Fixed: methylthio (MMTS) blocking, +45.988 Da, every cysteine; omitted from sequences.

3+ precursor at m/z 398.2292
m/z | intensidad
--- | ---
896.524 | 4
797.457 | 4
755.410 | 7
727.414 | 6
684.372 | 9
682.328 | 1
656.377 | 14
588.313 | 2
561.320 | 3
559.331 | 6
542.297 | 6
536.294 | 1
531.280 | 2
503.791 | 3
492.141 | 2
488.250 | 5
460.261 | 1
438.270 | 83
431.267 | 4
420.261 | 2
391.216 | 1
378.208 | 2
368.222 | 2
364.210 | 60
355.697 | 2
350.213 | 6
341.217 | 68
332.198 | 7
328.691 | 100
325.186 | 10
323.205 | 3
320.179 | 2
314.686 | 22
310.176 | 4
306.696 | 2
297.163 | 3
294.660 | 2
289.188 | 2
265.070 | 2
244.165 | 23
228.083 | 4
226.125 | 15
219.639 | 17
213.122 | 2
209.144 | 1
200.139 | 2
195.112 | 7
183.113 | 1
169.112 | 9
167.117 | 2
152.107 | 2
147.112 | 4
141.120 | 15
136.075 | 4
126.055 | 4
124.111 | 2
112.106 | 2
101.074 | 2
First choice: APQVYT(-18.01)IPPPK
Certainty: likely, 80%
Observed mass: 1191.666 Da
Fragment ions: 136.075 (Imm-Y); 147.112 (y1); 219.639 (y4^2); 244.165 (y2); 323.205 (y3-H2O); 325.186 (internal-PQV); 341.217 (y3); 378.208 (b4-H2O); 420.261 (y4-H2O); 438.270 (y4); 488.250 (internal-PQVY); 503.791 (y9-H2O^2); 561.320 (y10^2); 684.372 (internal-PQVYT(-18.01)I); 727.414 (a7); 755.410 (b7); 797.457 (y7); 896.524 (y8)

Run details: The protein sample was treated with trypsin for digestion. The peptides were measured on LTQ Orbitrap Elite.